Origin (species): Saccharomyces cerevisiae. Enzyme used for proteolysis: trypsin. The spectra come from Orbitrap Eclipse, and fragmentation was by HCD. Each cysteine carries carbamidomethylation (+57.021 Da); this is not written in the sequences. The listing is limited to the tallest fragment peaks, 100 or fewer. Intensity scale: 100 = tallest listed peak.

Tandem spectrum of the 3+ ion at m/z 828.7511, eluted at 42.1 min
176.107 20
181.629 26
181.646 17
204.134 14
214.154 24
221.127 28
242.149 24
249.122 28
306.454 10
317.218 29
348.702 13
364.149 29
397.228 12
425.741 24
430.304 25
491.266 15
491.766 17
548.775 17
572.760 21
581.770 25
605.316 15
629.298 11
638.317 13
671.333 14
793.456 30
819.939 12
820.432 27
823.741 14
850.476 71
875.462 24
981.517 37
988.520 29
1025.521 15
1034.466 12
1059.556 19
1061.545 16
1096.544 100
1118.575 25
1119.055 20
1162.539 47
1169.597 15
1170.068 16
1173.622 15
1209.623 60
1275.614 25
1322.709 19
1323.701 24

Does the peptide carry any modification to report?
No, there is none to report.

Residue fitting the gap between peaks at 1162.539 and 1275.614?
It works out to 113.075, which fits leucine or isoleucine (L/I) (residue mass 113.084).

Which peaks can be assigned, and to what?
- 317.22: y3+
- 430.30: y4+
- 348.70: y6++
- 793.46: y7+
- 397.23: y7++
- 850.48: y8+
- 425.74: y8++
- 981.52: y9+
- 491.27: y9++
- 1096.54: y10+
- 548.78: y10++
- 1209.62: y11+
- 605.32: y11++
- 1322.71: y12+
- 875.46: y16++
- 1025.52: y19++
- 1118.58: y21++
- 249.12: b2+
- 364.15: b3+
- 1034.47: b10+
- 1162.54: b11+
- 581.77: b11++
- 1275.61: b12+
- 638.32: b12++
- 988.52: y18-NH3++
- 572.76: b11-H2O++
- 629.30: b12-H2O++
- 221.13: a2+
- 214.15: int. QI-CO
- 242.15: int. QI
- 491.77: y9++ iso1
- 1323.70: y12+ iso1

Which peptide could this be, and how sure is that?
FTDAGDKPTTQIIDMGPHEIGIK, very high